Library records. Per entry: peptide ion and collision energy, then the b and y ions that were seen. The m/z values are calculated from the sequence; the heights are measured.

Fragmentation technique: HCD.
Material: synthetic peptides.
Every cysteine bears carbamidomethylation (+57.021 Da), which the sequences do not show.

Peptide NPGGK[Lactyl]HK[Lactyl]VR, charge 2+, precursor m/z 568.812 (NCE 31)
175.119	220	y1
212.103	186	b2
269.124	33	b3
274.187	100	y2
306.185	43	y4^2
326.146	24	b4
406.243	24	y5^2
434.754	85	y6^2
463.264	416	y7^2
474.303	149	y3
511.791	999	y8^2
526.262	59	b5
611.362	269	y4
663.321	30	b6
811.478	42	y5
863.437	22	b7
868.500	280	y6
925.521	243	y7
962.505	12	b8
1022.574	13	y8

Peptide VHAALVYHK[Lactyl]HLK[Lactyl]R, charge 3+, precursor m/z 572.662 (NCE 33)
175.119	378	y1
237.135	731	b2
308.172	169	b3
313.193	48	y4^2
375.235	125	y2
379.209	32	b4
413.251	77	y5^2
481.780	198	y6^2
488.319	156	y3
492.293	97	b5
563.312	238	y7^2
591.361	39	b6
612.846	164	y8^2
625.378	438	y4
669.388	165	y9^2
704.907	382	y10^2
740.425	999	y11^2
754.425	26	b7
808.955	53	y12^2
825.494	397	y5
962.553	303	y6
1125.616	346	y7
1224.685	122	y8

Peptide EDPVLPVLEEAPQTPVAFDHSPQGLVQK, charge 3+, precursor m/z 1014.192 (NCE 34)
147.113	218	y1
244.166	60	y4^2
245.077	472	b2
275.171	243	y2
342.130	866	b3
374.240	251	y3
441.198	999	b4
487.324	80	y4
544.345	240	y5
554.282	839	b5
761.904	175	y14^2
769.457	836	y7
812.428	93	y15^2
856.489	456	y8
924.984	514	y17^2
960.502	252	y18^2
993.548	527	y9
1089.545	89	y20^2
1108.575	169	y10
1146.087	149	y21^2
1244.148	240	y23^2
1255.643	272	y11
1277.627	80	b24^2
1326.680	352	y12
1425.749	99	y13
1522.801	842	y14
1623.849	147	y15
1848.960	428	y17
1919.997	83	y18

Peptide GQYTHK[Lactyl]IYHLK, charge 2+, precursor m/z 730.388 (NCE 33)
147.113	422	y1
186.087	999	b2
260.197	644	y2
349.151	214	b3
397.256	407	y3
450.198	87	b4
505.793	430	y7^2
556.317	228	y8^2
560.319	332	y4
587.257	136	b5
600.793	623	b9^2
637.848	199	y9^2
657.336	160	b10^2
673.403	425	y5
787.373	383	b6
873.519	516	y6
900.457	382	b7
1010.578	535	y7
1063.521	690	b8
1111.626	375	y8
1200.580	234	b9
1274.689	280	y9

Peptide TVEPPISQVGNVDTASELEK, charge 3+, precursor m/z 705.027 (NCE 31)
147.113	244	y1
201.123	999	b2
276.155	121	y2
330.166	307	b3
389.239	217	y3
427.219	65	b4
518.282	90	y4
524.271	143	b5
553.272	22	y10^2
605.314	285	y5
637.356	196	b6
676.351	187	y6
724.388	99	b7
777.399	288	y7
843.931	25	y16^2
852.446	324	b8
892.426	942	y8
991.494	127	y9
1008.536	55	b10
1105.537	103	y10
1122.579	73	b11
1162.559	271	y11
1261.627	93	y12
1389.686	13	y13
1476.718	18	y14
1508.759	8	b15
1589.802	4	y15
1686.854	2	y16

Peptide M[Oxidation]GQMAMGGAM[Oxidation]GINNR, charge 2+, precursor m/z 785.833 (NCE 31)
175.119	163	y1
205.064	201	b2
289.162	70	y2
333.123	999	b3
403.205	298	y3
424.706	7	y8^2
453.217	23	y9^2
464.163	201	b4
516.289	40	y4
518.737	28	y10^2
535.200	215	b5
554.255	11	y11^2
573.310	202	y5
619.776	4	y12^2
666.241	60	b6
683.805	4	y13^2
712.316	5	y14^2
720.346	138	y6
723.262	19	b7
780.284	10	b8
791.383	79	y7
848.404	185	y8
851.321	13	b9
905.426	764	y9
998.356	10	b10
1036.466	535	y10
1055.378	7	b11
1107.503	414	y11
1168.462	7	b12
1238.544	224	y12
1282.505	1	b13
1366.602	3	y13
1423.624	9	y14

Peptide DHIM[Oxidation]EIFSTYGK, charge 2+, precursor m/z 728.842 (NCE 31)
147.113	351	y1
204.134	301	y2
253.093	919	b2
366.177	277	b3
367.198	212	y3
378.173	28	b6^2
451.707	144	b7^2
468.245	25	y4
513.213	50	b4
546.258	9	y9^2
555.277	116	y5
602.800	11	y10^2
642.255	92	b5
671.329	57	y11^2
702.346	136	y6
755.339	90	b6
815.430	82	y7
902.408	999	b7
944.472	49	y8
989.440	18	b8
1091.508	81	y9
1204.592	64	y10
1253.551	18	b10
1310.572	19	b11

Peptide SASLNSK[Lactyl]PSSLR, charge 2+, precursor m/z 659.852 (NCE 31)
159.076	452	b2
175.119	810	y1
246.108	269	b3
288.203	41	y2
359.193	70	b4
380.222	12	y6^2
472.738	23	b9^2
473.235	27	b5
537.301	33	y9^2
559.320	999	y5
560.267	18	b6
572.796	6	b11^2
616.336	11	y11^2
759.436	95	y6
760.384	46	b7
846.468	334	y7
960.511	518	y8
1031.500	6	b10
1073.595	103	y9
1144.584	6	b11
1160.627	35	y10

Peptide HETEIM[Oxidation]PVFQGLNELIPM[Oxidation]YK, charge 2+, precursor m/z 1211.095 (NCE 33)
147.113	130	y1
267.109	362	b2
310.176	150	y2
368.156	64	b3
457.212	92	y3
497.199	262	b4
554.264	999	y4
610.283	168	b5
757.319	269	b6
821.383	101	b14^2
1228.567	102	b10
1664.872	77	y14

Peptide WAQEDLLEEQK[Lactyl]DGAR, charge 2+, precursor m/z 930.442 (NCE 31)
175.119	447	y1
258.124	433	b2
303.178	559	y3
386.182	182	b3
418.204	239	y4
515.225	102	b4
559.278	52	y9^2
618.321	282	y5
630.252	149	b5
743.336	156	b6
746.379	352	y6
801.884	19	y13^2
856.420	27	b7
875.422	425	y7
985.463	10	b8
1004.464	999	y8
1114.505	24	b9
1117.548	718	y9
1230.632	329	y10
1345.659	637	y11
1474.702	277	y12
1602.761	20	y13
1673.798	30	y14

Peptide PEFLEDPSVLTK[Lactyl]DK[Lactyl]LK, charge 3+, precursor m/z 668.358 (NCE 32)
147.113	282	y1
227.103	319	b2
260.197	101	y2
374.171	310	b3
388.232	70	y5^2
438.755	242	y6^2
460.313	257	y3
487.255	125	b4
495.298	187	y7^2
575.340	392	y4
616.298	297	b5
636.874	41	y10^2
694.388	14	y11^2
731.325	806	b6
772.380	2	b13^2
775.456	493	y5
815.451	2	y13^2
872.438	5	b14^2
876.504	999	y6
888.985	12	y14^2
915.409	328	b8
989.588	603	y7
1014.478	183	b9
1088.656	99	y8
1127.562	32	b10
1175.688	24	y9
1228.610	11	b11
1272.741	15	y10
1387.768	4	y11
1543.753	11	b13